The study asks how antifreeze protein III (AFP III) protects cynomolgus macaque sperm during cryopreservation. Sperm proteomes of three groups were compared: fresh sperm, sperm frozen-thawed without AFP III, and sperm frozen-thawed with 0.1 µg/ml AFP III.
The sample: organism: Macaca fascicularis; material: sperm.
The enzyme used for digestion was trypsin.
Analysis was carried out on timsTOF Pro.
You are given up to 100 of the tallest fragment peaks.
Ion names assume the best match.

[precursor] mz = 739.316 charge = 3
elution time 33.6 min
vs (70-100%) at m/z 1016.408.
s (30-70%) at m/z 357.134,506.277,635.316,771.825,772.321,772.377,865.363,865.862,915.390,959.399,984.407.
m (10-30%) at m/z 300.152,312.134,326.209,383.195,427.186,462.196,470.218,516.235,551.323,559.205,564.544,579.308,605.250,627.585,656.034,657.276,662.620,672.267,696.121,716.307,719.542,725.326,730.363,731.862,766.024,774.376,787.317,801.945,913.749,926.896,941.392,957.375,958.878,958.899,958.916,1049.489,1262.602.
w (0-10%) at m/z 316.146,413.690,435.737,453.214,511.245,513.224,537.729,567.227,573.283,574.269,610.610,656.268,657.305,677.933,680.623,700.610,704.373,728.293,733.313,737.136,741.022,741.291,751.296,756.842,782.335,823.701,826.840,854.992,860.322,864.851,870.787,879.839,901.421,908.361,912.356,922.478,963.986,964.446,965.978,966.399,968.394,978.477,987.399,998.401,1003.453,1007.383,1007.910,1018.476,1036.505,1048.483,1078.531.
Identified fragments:
300.152  b3
316.146  internal LDS
462.196  internal STWS
470.218  b5-H2O
506.277  y4
516.235  y8-NH3++
635.316  y5
728.293  y11++
733.313  precursor-H2O+++
771.825  y12++
772.321  y12++ M+1
772.377  y6
864.851  y13++
901.421  y7
908.361  b8
915.390  y14++
926.896  y15-CH4SO++
958.899  y15++
959.399  y15++ M+1
984.407  y16-CH4SO++
1007.383  y16-H2O++
1007.910  y16-NH3++
1016.408  y16++
1048.483  y8
Interpretation: ALDSTWSM[Oxidation]MEFEHEPHPR (55%) or ALDSTWSMM[Oxidation]EFEHEPHPR (40%)
The fragments leave the site open.
Observed mass: 2214.926 Da